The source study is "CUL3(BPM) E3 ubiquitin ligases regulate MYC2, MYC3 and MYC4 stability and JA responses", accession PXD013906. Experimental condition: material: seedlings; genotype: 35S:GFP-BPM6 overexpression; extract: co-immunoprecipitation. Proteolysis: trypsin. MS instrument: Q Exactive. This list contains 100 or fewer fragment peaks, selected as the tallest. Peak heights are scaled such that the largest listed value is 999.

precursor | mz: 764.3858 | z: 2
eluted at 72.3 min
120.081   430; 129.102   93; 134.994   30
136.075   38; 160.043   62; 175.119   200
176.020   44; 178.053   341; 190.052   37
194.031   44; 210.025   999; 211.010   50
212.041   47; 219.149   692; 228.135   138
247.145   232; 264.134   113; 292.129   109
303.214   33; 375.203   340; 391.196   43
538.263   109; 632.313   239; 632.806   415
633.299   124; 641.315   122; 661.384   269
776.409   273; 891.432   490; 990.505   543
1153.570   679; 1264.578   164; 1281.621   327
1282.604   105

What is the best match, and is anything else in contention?
FVQYVDDC[Carbamidomethyl]VVKR
Confidence in the match: very strong, 99%
Also possible: none close

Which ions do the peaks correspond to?
y1 +R: 175.119
y2 +K: 303.214
y5 +C[Carbamidomethyl]VV: 661.384
y6 +D: 776.409
y7 +D: 891.432
y8 +V: 990.505
y9 +Y: 1153.570
y10 +Q: 1281.621
y10²⁺: 641.315
b2 +FV: 247.145
b3 +Q: 375.203
b4 +Y: 538.263
y10-H2O²⁺: 632.313
y10-NH3²⁺: 632.806
a2: 219.149
int(VQ): 228.135
int(QY-CO): 264.134
int(QY): 292.129
int(VQY): 391.196
imm F: 120.081
imm Y: 136.075

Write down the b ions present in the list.
b2, b3 and b4.